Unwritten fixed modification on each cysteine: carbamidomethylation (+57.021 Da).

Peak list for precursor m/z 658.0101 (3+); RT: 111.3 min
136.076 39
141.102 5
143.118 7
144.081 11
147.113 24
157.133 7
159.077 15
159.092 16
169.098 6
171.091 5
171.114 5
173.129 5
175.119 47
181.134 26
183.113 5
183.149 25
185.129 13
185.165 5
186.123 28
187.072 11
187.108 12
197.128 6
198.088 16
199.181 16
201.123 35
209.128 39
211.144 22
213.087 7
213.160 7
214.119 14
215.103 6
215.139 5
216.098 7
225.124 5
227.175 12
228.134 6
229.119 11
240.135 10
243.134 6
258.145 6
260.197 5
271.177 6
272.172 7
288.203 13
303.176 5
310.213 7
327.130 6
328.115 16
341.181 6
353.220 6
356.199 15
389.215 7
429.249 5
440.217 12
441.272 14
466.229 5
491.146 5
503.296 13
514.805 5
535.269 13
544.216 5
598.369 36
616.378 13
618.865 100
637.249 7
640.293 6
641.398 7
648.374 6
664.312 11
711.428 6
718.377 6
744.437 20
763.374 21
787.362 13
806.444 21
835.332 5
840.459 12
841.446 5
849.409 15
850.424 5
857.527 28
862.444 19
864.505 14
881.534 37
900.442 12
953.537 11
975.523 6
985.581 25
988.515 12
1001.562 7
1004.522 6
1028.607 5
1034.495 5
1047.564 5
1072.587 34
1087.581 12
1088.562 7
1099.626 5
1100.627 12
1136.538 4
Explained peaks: y_1 +R at 175.119, y_2 +I at 288.203, y_4 +SC at 535.269, y_5 +E at 664.312, y_6 +V at 763.374, y_7 +V at 862.444, y_8 +L at 975.523, y_9 +P at 1072.587, b_1 +(ac)-K at 171.114, b_7 at 787.362, b_8 +I at 900.442, a_1 at 143.118, a_2 at 271.177
Suggested sequence: (ac)-KQDSSQAIPLVVESCIR
Certainty: tentative
Other possibilities: K(ac)QDSSQAIPLVVESCIR [doubtful]
Same sequence; the site is what is uncertain.
Measured neutral mass: 1971.008 Da

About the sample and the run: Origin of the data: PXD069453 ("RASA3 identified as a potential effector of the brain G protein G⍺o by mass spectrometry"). Biological source: Mus musculus. Conditions of this sample: material: whole brain lysate immunoprecipitate; treatment: control IgG IP; extract: gel plug in-gel tryptic digest. Digestion enzyme: trypsin. Precursors were fragmented using HCD; instrument: Q Exactive Plus.